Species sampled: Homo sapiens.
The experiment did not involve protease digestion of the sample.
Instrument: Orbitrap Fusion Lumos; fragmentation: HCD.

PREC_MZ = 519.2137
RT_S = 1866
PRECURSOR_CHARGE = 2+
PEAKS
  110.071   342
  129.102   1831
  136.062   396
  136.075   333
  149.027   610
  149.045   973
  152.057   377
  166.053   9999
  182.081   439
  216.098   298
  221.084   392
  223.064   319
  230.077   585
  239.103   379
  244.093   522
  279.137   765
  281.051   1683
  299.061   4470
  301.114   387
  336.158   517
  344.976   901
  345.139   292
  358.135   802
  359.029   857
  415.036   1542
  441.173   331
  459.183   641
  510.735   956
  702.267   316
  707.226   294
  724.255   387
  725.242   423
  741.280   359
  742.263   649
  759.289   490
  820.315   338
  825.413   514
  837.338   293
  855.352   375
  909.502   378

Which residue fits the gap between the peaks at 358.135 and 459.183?
Observed 101.048, residue mass 101.048, matched to threonine (T).

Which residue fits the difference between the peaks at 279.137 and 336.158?
The difference is 57.021, which corresponds to glycine (G), residue mass 57.021.

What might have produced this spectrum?
NDQTNEGIM(ox)
Probability: 99%

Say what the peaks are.
166.05 y1 | 216.10 int TN | 230.08 b2 | 244.09 int DQ | 279.14 y2 | 301.11 int NEG | 336.16 y3 | 345.14 int DQT | 358.14 b3 | 441.17 b4-H2O | 459.18 b4 | 702.27 b6 | 741.28 b7-H2O | 742.26 b7-NH3 | 759.29 b7 | 855.35 b8-NH3

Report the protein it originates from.
Carbamoyl-phosphate synthase [ammonia], mitochondrial (CPS1, P31327), residues 357 to 365.

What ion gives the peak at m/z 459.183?
m/z 459.183 is due to b4, that is, the first 4 residues (NDQT), charge 1+.